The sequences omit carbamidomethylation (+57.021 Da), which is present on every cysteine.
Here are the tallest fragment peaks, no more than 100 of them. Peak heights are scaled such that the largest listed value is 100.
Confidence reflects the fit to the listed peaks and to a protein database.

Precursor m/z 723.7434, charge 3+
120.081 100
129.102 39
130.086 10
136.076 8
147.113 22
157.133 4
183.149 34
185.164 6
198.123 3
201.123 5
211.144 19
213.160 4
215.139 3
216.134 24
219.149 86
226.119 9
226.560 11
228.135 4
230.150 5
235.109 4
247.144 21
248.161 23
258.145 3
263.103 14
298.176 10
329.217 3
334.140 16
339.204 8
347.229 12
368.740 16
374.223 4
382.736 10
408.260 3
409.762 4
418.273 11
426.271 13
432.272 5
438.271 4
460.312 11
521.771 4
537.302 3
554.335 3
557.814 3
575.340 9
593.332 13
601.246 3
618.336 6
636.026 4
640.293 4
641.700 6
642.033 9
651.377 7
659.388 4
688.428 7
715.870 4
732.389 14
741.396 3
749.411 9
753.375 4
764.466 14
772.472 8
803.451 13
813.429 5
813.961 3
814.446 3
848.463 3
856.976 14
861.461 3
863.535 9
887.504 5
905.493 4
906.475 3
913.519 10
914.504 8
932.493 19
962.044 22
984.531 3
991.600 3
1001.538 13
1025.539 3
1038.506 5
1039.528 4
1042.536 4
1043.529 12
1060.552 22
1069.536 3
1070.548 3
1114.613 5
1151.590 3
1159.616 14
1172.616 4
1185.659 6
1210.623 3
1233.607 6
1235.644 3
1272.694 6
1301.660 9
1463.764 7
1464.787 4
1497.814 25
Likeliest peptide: FVPLSKPQIVQEDIDIVTK
Estimated confidence: 0.99
Modifications: none
Monoisotopic mass: 2168.2093 Da
Precursor error: -0.4 ppm
Source protein: PLP-dependent enzyme possibly involved in cell wall biogenesis (Ferpe_0240, H9UA46)
Protein's organism: Fervidobacterium pennivorans
Precursor neutral mass: 2168.208 Da
Residues the ladder does not order: F1-V2, S5-K6, P7-Q8
Ion assignments:
* 147.113 = y1
* 248.161 = y2
* 347.229 = y3
* 460.312 = y4
* 575.340 = y5
* 688.428 = y6
* 803.451 = y7
* 932.493 = y8
* 1060.552 = y9
* 1159.616 = y10
* 1272.694 = y11
* 1497.814 = y13
* 749.411 = y13²⁺
* 856.976 = y15²⁺
* 913.519 = y16²⁺
* 962.044 = y17²⁺
* 641.700 = y17³⁺
* 247.144 = b2
* 741.396 = b13²⁺
* 129.102 = y1-H2O
* 130.086 = y1-NH3
* 230.150 = y2-H2O
* 329.217 = y3-H2O
* 1042.536 = y9-H2O
* 1043.529 = y9-NH3
* 521.771 = y9-H2O²⁺
* 848.463 = y15-NH3²⁺
* 219.149 = a2
* 183.149 = internal-PL-CO
* 185.164 = internal-IV-CO
* 198.123 = internal-PQ-CO
* 201.123 = internal-LS
* 211.144 = internal-PL
* 213.160 = internal-IV
* 216.134 = internal-SK
* 226.119 = internal-PQ
* 228.135 = internal-VQ
* 298.176 = internal-PLS
* 339.204 = internal-PQI
* 426.271 = internal-PLSK
* 438.271 = internal-PQIV
* 120.081 = imm. F
* 642.033 = y17³⁺+i

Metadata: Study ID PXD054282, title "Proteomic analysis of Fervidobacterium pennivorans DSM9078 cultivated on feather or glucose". Species: Fervidobacterium pennivorans DSM 9078. Sample details: strain: DSM 9078; genome: CP003260. Digestion: trypsin. MS used: Orbitrap Exploris 480.